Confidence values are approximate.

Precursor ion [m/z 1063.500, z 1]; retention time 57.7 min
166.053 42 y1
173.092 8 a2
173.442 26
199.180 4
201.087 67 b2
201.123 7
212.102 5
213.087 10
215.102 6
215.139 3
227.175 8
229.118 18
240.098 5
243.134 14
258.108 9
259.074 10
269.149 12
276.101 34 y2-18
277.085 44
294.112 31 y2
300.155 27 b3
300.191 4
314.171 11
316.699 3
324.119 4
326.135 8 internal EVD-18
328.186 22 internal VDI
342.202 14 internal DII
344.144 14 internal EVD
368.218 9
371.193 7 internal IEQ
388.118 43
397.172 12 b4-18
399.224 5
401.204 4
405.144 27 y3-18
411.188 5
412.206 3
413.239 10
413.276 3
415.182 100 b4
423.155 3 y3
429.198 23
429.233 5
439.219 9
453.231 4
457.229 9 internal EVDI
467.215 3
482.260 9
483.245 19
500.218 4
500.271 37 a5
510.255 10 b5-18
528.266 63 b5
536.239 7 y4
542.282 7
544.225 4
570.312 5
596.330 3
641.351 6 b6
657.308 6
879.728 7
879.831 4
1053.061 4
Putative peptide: AEVDIIEQM[Oxidation] (near certain)
Chemical formula: C44H74N10O18S
Theoretical neutral mass: 1062.4903 Da
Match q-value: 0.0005
Protein match: ELL-associated factor 1 (EAF1, Q96JC9)
Location: 179-187
Stretches of unproven order: A1-E2

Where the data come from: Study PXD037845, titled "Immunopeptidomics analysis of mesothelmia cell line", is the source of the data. The sample was sourced from Homo sapiens. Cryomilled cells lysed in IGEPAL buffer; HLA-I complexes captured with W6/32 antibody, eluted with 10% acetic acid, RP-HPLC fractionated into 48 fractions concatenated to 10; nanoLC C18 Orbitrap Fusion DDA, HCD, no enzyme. The peptides went into the measurement without being digested by a protease. Measurements were performed with Orbitrap Fusion as the instrument.